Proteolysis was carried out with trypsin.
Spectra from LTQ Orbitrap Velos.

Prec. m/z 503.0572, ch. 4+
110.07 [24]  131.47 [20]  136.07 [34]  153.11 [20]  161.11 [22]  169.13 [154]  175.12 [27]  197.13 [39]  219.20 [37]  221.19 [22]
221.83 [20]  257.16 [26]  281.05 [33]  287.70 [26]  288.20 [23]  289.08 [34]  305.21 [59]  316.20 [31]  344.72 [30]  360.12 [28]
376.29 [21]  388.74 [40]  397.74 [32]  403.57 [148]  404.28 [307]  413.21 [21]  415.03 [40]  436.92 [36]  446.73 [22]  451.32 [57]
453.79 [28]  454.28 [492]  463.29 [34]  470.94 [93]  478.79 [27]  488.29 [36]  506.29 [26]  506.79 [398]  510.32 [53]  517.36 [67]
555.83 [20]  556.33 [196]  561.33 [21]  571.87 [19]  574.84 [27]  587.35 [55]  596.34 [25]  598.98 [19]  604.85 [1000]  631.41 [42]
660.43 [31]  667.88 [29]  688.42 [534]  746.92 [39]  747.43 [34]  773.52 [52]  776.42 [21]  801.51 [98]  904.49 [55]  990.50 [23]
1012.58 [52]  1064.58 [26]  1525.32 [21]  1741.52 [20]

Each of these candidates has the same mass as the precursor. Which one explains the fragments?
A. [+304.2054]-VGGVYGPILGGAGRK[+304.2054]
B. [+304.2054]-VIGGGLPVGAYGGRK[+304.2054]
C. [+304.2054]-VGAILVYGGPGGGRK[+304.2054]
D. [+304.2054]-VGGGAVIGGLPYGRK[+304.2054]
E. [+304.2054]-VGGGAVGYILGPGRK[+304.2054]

B = [+304.2054]-VIGGGLPVGAYGGRK[+304.2054]. Series b and y, matched ions: 2 for A, 12 for B, 2 for C, 2 for D and 2 for E.

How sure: 99%
Explained peaks: Imm-Y at 136.07 | PV-CO internal at 169.13 | PV internal at 197.13 | cleaved tag at 305.21 | a1 at 376.29 | y9^3 at 403.57 | b1 at 404.28 | y1 at 451.32 | y7^2 at 506.79 | b2 at 517.36 | y8^2 at 556.33 | y9-NH3^2 at 596.34 | y9^2 at 604.85 | b4 at 631.41 | a5 at 660.43 | b5 at 688.42 | y13^2 at 746.92 | a6 at 773.52 | b6 at 801.51 | y7 at 1012.58